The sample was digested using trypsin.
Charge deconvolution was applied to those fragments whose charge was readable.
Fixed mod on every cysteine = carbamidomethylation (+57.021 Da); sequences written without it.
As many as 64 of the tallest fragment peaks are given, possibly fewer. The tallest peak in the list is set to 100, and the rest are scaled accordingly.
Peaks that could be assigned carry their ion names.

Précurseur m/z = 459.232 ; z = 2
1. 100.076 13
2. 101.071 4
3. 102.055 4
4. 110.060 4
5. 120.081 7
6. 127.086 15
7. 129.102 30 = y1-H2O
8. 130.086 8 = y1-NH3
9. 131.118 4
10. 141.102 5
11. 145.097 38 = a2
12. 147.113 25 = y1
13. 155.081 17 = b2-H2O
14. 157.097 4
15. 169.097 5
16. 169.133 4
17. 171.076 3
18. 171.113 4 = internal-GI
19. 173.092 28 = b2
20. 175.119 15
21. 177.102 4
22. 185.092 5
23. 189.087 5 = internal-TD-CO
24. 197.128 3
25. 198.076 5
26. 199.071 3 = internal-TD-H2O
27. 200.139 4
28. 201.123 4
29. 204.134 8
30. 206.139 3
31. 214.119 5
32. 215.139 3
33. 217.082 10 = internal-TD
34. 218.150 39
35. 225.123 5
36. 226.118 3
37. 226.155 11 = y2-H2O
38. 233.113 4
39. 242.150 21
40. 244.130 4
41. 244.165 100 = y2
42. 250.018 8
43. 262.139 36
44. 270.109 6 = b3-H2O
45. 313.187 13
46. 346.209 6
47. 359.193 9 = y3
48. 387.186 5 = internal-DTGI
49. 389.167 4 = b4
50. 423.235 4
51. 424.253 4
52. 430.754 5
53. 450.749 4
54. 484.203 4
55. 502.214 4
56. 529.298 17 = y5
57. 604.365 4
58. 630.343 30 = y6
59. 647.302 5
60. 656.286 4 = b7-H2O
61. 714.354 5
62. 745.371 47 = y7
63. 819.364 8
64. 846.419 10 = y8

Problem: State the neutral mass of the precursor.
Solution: First m/z − 1.00728, then × 2: 916.449 Da.

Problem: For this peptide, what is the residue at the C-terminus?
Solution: Lysine [K].

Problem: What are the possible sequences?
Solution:
- ATDTGIDPK	99%

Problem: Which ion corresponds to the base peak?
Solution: You are looking at y2 at m/z 244.165, which corresponds to the last 2 residues (PK), charge 1+.

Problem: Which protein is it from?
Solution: Ycf3-interacting protein 1, chloroplastic (E5KCJ8, Nicotiana tabacum), residues 195 to 203 (shared; other genes: 1).